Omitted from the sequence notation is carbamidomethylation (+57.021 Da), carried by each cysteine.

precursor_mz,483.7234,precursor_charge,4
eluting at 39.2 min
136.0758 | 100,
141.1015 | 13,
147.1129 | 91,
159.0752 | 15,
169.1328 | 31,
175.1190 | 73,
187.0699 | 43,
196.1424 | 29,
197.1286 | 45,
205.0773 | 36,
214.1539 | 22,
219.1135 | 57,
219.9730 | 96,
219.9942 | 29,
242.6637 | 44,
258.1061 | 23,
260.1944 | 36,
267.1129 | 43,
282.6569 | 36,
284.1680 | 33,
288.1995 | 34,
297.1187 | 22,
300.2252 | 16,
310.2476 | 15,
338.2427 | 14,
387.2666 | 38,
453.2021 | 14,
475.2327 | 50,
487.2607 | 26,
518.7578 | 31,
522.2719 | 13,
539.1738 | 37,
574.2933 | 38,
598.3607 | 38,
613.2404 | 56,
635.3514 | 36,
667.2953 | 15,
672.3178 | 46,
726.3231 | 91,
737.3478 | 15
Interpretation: YMEDM[+15.9949]VGGQGNVLTHHK
Confidence: moderate, 80%
Other contenders: YM[+15.9949]EDMVGGQGNVLTHHK, very weak, 10%
Source protein: Proline dehydrogenase 1, mitochondrial (slgA, Q04499); Position in protein: 331-347; Species: Drosophila melanogaster
Annotated peaks (first sequence): immonium Y 136.0758 | y1 147.1129 | a2 267.1129 | y2 284.1680 | y4 522.2719 | b4 539.1738 | y11^2 574.2933 | y5 635.3514

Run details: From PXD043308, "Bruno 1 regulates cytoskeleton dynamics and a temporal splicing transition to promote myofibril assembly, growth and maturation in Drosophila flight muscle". Source species: Drosophila melanogaster. Sample details: material: flight muscle. The digesting enzyme was trypsin. Run on Q Exactive HF, fragmented with HCD.